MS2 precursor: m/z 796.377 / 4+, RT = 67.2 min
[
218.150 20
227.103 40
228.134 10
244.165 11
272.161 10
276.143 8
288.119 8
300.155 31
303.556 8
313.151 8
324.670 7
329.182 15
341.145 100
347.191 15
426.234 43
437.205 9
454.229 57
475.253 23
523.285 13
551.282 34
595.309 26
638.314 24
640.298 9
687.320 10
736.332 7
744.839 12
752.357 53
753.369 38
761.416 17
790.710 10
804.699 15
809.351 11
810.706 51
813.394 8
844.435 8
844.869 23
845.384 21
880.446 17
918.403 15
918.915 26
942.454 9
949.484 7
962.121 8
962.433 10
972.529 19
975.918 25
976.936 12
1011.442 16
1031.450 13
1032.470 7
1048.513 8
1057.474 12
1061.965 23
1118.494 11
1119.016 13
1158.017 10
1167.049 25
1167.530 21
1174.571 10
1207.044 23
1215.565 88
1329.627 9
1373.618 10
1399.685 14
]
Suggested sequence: DAIPENLPPLTADFAEDKDVC(triox)KNYQEAK
Confidence in the match: good
Other candidates: none in contention
Elemental formula: C137H212N34O51S
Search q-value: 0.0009
Species: Bos taurus
Measured neutral mass: 3181.479 Da
Order not fixed by the main ion series: D1-I3, P4-N6, K18-V20, A27-K28
Assignments:
218.150 → y2+
227.103 → int. PE
228.134 → int. NL
272.161 → a3+
288.119 → int. TAD
300.155 → b3+
329.182 → y3-H2O+
341.145 → int. PEN
347.191 → y3+
454.229 → int. IPEN
475.253 → y4+
551.282 → int. PENLP
595.309 → int. PPLTAD
638.314 → y5+
640.298 → b6+
687.320 → y11++
736.332 → y12-NH3++
744.839 → y12++
752.357 → y6+
753.369 → b7+
809.351 → y13++
810.706 → y21+++
844.869 → y14++
880.446 → y7+
918.403 → y15++
975.918 → y16++
1011.442 → y17++
1031.450 → y8+
1061.965 → y18++
1118.494 → y19++
1158.017 → y20-H2O++
1167.049 → y20++
1207.044 → b22-H2O++
1215.565 → y21++
1373.618 → y11+

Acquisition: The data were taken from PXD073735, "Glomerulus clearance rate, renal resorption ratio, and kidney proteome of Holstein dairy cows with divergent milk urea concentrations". Organism(s): Bos taurus. Experimental condition: strain: German Holstein; material: kidney cortex and medulla; medium: total mixed ration, 15% crude protein. Enzymatic digestion was performed using trypsin. Note that the instrument was Q Exactive HF.